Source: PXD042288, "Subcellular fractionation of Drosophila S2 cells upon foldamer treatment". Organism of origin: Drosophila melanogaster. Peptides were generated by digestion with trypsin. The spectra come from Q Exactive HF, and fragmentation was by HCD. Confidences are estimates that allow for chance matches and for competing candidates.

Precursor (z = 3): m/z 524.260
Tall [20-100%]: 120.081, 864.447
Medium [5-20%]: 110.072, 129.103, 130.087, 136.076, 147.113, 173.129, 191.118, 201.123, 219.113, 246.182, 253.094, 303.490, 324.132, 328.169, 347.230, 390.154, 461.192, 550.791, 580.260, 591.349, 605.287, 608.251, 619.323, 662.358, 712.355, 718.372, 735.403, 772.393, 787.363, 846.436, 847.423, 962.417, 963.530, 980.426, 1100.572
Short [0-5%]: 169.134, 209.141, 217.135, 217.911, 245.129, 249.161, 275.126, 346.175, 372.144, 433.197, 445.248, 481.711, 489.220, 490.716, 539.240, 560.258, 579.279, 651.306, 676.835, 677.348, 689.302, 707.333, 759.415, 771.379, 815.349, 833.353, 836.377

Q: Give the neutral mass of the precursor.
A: The expression (m/z − 1.00728) × 3 evaluates to 1569.758 Da.

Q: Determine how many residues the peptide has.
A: Peptide length = 14 residues.

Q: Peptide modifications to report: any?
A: No modification to report.

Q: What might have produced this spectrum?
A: FADHHVEGSPFTVK
Confidence: 0.99
Lower-ranked matches: n/a

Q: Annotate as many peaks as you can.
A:
110.072	imm H
120.081	imm F
129.103	y1-H2O+
130.087	y1-NH3+
147.113	y1+
173.129	int. TV-CO
191.118	a2+
201.123	int. TV
217.135	int. PF-CO
219.113	b2+
245.129	int. PF
246.182	y2+
253.094	int. DH
275.126	int. HH
324.132	int. ADH
328.169	int. PFT-H2O
346.175	int. PFT
347.230	y3+
390.154	int. DHH
445.248	int. PFTV
461.192	int. ADHH
481.711	b9-H2O++
489.220	int. DHHV
490.716	b9++
539.240	b10++
550.791	y10++
580.260	a5+
591.349	y5+
608.251	b5+
619.323	y11++
676.835	y12++
707.333	b6+
712.355	y13++
718.372	y7-NH3+
735.403	y7+
836.377	b7+
846.436	y8-H2O+
847.423	y8-NH3+
864.447	y8+
962.417	b9-H2O+
963.530	y9+
980.426	b9+
1100.572	y10+

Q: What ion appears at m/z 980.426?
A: Ion: b9+. m/z: 980.426. Corresponds to the first 9 residues (FADHHVEGS), charge 1+.

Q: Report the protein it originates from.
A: Filamin-A (cher, Q9VEN1), residues 1684 to 1697 (shared; other genes: 2).

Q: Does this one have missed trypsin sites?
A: Missed sites: 0.